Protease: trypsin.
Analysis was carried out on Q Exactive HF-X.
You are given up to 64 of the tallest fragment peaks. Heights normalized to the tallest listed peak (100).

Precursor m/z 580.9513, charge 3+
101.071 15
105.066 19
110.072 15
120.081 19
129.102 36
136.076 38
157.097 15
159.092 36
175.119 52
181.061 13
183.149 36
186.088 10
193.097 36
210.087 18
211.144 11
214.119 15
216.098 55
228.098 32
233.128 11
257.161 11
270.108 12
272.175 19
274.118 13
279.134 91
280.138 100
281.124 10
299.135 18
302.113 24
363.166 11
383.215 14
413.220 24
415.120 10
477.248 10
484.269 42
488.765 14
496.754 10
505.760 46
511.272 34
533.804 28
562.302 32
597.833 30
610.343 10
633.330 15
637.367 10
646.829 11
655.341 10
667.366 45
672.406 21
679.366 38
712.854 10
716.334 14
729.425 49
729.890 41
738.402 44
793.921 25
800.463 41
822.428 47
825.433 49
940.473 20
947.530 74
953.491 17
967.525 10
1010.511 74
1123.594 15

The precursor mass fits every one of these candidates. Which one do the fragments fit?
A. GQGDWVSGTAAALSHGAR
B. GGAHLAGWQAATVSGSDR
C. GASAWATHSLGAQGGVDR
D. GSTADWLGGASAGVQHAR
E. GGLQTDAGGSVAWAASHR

D
How many b and y ions match? 2 for A, 2 for B, 2 for C, 16 for D and 1 for E.

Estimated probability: 0.99
Fragment ions: 101.071 is Q immonium | 110.072 is H immonium | 159.092 is W immonium | 175.119 is y1 | 186.088 is internal GGA | 216.098 is internal GAS | 228.098 is b3-H2O | 299.135 is b4-H2O | 383.215 is y3 | 413.220 is y8²⁺ | 477.248 is y10²⁺ | 496.754 is y11-H2O²⁺ | 505.760 is y11²⁺ | 511.272 is y4 | 562.302 is y12²⁺ | 610.343 is y5 | 646.829 is y13-NH3²⁺ | 655.341 is y13²⁺ | 667.366 is y6 | 712.854 is y14²⁺ | 738.402 is y7 | 825.433 is y8 | 953.491 is y10 | 1010.511 is y11 | 1123.594 is y12